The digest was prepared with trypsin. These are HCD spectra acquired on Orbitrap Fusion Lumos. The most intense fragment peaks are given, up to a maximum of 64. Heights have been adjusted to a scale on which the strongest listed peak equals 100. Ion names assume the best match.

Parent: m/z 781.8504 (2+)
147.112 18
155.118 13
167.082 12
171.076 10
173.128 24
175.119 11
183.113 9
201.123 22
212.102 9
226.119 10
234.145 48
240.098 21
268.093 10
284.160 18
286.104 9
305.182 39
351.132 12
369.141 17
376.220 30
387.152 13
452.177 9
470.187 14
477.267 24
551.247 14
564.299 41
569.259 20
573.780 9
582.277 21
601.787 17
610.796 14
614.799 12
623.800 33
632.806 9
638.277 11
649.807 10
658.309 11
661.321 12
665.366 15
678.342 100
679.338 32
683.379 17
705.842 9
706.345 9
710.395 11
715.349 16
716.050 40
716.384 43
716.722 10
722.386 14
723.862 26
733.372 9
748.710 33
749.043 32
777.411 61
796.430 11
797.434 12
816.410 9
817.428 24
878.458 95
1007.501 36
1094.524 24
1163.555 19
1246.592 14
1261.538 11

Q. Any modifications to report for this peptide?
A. Yes, this peptide carries phosphorylation on S4.

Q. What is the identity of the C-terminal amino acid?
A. K, that is, lysine.

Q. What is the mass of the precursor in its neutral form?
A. The neutral mass is 1561.686 Da, from (m/z − 1.00728) × 2.

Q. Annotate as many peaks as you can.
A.
mz,ion
147.112,y1
173.128,a2
183.113,b2-H2O
201.123,b2
234.145,y2
284.160,b3-H2O
305.182,y3
376.220,y4
477.267,y5
564.299,y6
582.277,y12-H3PO4^2
632.806,y13-H3PO4^2
661.321,y7-NH3
678.342,y7
777.411,y8
878.458,y9
1007.501,y10
1094.524,y11
1163.555,y12-H3PO4
1261.538,y12

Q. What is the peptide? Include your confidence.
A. LSTS(ph)SETVNSTAASK
How sure: fairly high
Could also be: LSTSS(ph)ETVNSTAASK (very low)
The site of the modification is ambiguous.

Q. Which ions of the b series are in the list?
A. b2.

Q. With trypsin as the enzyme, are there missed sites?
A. No.

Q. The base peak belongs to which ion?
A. It is y7 at m/z 678.342: the last 7 residues (NSTAASK), charge 1+.

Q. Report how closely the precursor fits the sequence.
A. The computed m/z is 781.8509; the error is therefore -0.6 ppm.